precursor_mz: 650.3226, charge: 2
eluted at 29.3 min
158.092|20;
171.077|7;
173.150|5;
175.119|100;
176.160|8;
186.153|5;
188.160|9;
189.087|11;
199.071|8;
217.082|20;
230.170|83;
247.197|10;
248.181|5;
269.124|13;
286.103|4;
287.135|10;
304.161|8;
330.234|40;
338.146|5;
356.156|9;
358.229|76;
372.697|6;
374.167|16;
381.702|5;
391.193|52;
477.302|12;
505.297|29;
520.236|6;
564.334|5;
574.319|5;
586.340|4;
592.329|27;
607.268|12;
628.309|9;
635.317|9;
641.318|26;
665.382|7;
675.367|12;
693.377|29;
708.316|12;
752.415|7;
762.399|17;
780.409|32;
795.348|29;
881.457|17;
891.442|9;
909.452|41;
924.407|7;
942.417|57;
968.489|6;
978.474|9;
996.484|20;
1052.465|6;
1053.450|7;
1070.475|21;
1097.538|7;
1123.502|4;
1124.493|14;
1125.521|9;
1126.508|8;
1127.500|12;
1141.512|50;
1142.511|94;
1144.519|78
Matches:
1. (tmt)-QFSTSESER [very high]
Mods: a TMT 6/10/11-plex tag on the N-terminus
Calculated monoisotopic mass: 1298.6305 Da
Intensity explained: 69%
Backbone bonds with an ion: 8 of 8
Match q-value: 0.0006
Precursor neutral mass: 1298.631 Da
Residues whose order the peaks leave open: none
Fragment annotation:
158.092|20 (y1-NH3+);
171.077|7 (int ST-H2O);
173.150|5 (unknown);
175.119|100 (y1+);
176.160|8 (unknown);
186.153|5 (unknown);
188.160|9 (unknown);
189.087|11 (int ST);
199.071|8 (int SE-H2O);
217.082|20 (int SE);
230.170|83 (tag ion);
247.197|10 (unknown);
248.181|5 (unknown);
269.124|13 (unknown);
286.103|4 (unknown);
287.135|10 (y2-NH3+);
304.161|8 (y2+);
330.234|40 (a1+);
338.146|5 (unknown);
356.156|9 (unknown);
358.229|76 (b1+);
372.697|6 (unknown);
374.167|16 (y3-NH3+);
381.702|5 (unknown);
391.193|52 (y3+);
477.302|12 (a2+);
505.297|29 (b2+);
520.236|6 (y4+);
564.334|5 (a3+);
574.319|5 (b3-H2O+);
586.340|4 (unknown);
592.329|27 (b3+);
607.268|12 (y5+);
628.309|9 (unknown);
635.317|9 (unknown);
641.318|26 (p-H2O++);
665.382|7 (a4+);
675.367|12 (b4-H2O+);
693.377|29 (b4+);
708.316|12 (y6+);
752.415|7 (a5+);
762.399|17 (b5-H2O+);
780.409|32 (b5+);
795.348|29 (y7+);
881.457|17 (a6+);
891.442|9 (b6-H2O+);
909.452|41 (b6+);
924.407|7 (y8-H2O+);
942.417|57 (y8+);
968.489|6 (a7+);
978.474|9 (b7-H2O+);
996.484|20 (b7+);
1052.465|6 (unknown);
1053.450|7 (unknown);
1070.475|21 (unknown);
1097.538|7 (a8+);
1123.502|4 (unknown);
1124.493|14 (unknown);
1125.521|9 (b8+);
1126.508|8 (unknown);
1127.500|12 (unknown);
1141.512|50 (unknown);
1142.511|94 (unknown);
1144.519|78 (unknown)

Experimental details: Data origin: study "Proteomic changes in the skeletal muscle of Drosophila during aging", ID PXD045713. In terms of species, the sample is from Drosophila melanogaster. Conditions of this sample: run type: fraction series; strain: w1118; material: thorax (skeletal muscle), male; mixed conditions: age 1 week and 8 weeks; fraction: 7. Protein cleavage by trypsin. Instrument used: Orbitrap Fusion. Fragmentation used: HCD.